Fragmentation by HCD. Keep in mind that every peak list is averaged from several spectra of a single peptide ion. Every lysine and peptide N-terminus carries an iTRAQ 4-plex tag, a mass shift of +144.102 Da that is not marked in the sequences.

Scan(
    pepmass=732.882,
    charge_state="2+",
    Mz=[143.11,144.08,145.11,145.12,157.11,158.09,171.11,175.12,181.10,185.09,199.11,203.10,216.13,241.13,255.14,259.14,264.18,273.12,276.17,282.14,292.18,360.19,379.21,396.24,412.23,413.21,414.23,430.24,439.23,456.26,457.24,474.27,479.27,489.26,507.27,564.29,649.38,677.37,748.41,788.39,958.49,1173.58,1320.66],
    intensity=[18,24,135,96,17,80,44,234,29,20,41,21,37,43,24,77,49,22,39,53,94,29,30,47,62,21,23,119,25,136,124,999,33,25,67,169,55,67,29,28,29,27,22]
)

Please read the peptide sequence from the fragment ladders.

From precursor m/z 732.882 and charge 2+, the neutral mass comes to 1463.749 Da.

y-ion series, C-terminus onward, starting at 19.018 (water plus a proton):
y1 175.12: +156.10 = R
y2 276.17: +101.05 = T
y4 474.27: +198.10 = a gap (could be P + T, in either order)
y? 788.39: +314.12 = a gap (could be Q + W, in either order)
y? 958.49: +170.10 = a gap (could be A + V, or G + L/I, in either order)
y? 1173.58: +215.09 = a gap (could be N + T, or Q + S, in either order)
Interval from the last y ion to the full peptide (MH+): 291.18 = F with the terminal +144.10

b series | from N-terminus | start H+ (1.007):
b1 292.18: +291.17 = F with the terminal +144.10
b2 379.21: +87.03 = S
b3 507.27: +128.06 = Q
b4 564.29: +57.02 = G
b5 677.37: +113.08 = L/I
b6 748.41: +71.04 = A

Joining the ladders at b 748.41 and y 474.27: 243.08 = a gap (could be D + Q, or E + N, or G + W, in either order)

So far the sequence reads FSQGLA(243.08 Da)(198.10 Da)TR, with masses in place of the unread parts. Any L could be I.

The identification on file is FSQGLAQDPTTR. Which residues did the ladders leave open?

- QD: calculated 243.086, observed 243.08
- PT: calculated 198.100, observed 198.10
Its calculated mass is 1463.749 Da, and the precursor gives 1463.749.

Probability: 99%
Fragment matches: intact tag (145.11), y1-H2O (157.11), y1-NH3 (158.09), int GL (171.11), y1 (175.12), int PT-H2O (181.10), int TT-H2O (185.09), int PT (199.11), int TT (203.10), y2-NH3 (259.14), a1 (264.18), int SQG (273.12), y2 (276.17), b1 (292.18), y3-NH3 (360.19), b2 (379.21), y4-H2O (456.26), y4-NH3 (457.24), y4 (474.27), a3 (479.27), b3-H2O (489.26), b3 (507.27), b4 (564.29), a5 (649.38), b5 (677.37), b6 (748.41), y7 (788.39), y9 (958.49), y11 (1173.58)